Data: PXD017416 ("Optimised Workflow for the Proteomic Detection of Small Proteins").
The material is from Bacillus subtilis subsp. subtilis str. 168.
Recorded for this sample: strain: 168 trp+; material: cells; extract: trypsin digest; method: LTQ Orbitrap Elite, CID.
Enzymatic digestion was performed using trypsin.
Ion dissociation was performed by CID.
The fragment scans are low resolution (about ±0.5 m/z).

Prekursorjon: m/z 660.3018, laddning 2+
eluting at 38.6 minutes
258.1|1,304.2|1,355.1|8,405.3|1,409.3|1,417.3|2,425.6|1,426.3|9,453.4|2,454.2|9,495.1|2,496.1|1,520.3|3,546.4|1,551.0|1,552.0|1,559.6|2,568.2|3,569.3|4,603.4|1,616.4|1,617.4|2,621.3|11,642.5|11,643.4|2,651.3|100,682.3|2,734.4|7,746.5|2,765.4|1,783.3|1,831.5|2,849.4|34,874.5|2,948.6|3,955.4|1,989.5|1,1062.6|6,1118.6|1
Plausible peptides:
  QENVDLTDEEK (almost certain)
Calculated monoisotopic mass: 1318.5889 Da | Precursor mass error: +0.1 ppm | Backbone bonds with an ion: 7 of 10 | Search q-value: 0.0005 | Protein's organism: Bacillus subtilis | Observed mass: 1318.589 Da | Peptide ends: one end was not made by the enzyme | Stretches of unproven order: Q1-E2, E9-K11
Fragment assignments:
- 355.1: b_3-NH3
- 405.3: y_3
- 454.2: b_4-NH3
- 520.3: y_4
- 568.2: b_5-H2O
- 569.3: b_5-NH3
- 621.3: y_5
- 651.3: precursor-H2O²⁺
- 682.3: b_6-NH3
- 734.4: y_6
- 849.4: y_7
- 948.6: y_8
- 1062.6: y_9